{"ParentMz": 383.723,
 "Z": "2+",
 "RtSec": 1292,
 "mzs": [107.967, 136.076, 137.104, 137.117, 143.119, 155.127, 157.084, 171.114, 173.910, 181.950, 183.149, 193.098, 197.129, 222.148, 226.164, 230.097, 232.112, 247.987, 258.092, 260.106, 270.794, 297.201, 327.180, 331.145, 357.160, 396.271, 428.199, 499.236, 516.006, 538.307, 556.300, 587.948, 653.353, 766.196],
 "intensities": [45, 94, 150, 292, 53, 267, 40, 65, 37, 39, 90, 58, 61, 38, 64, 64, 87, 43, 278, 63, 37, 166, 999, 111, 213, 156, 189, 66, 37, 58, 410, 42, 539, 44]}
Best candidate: LPC(cam)VAAK(+8)
Confidence: 0.99
Competing matches: none found
Mods: carbamidomethylation on C3 and a heavy SILAC label on K7
Molecular formula: C27[13C]6H59N7[15N]2O9S
Theoretical neutral mass: 765.4298 Da
Matched intensity: 84%
Cleavages seen: 6 of 6
Source protein: Citrate synthase, mitochondrial (CS, O75390)
Residues: 209-215
Marked peaks:
155.127  y1
226.164  y2
297.201  y3
396.271  y4
556.300  y5
653.353  y6
327.180  y6²⁺
137.117  y1-H2O
183.149  a2
143.119  internal VA-CO
171.114  internal VA
230.097  internal PC(cam)-CO
232.112  internal C(cam)V-CO
258.092  internal PC(cam)
260.106  internal C(cam)V
331.145  internal C(cam)VA
357.160  internal PC(cam)V
428.199  internal PC(cam)VA
499.236  internal PC(cam)VAA

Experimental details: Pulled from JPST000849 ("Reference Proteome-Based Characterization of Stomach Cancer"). Organism(s): Homo sapiens. Sample conditions: strain: SNU-5; material: cells; health: stomach cancer; fraction: fraction 7. Protease: trypsin. Setup: Q Exactive, HCD.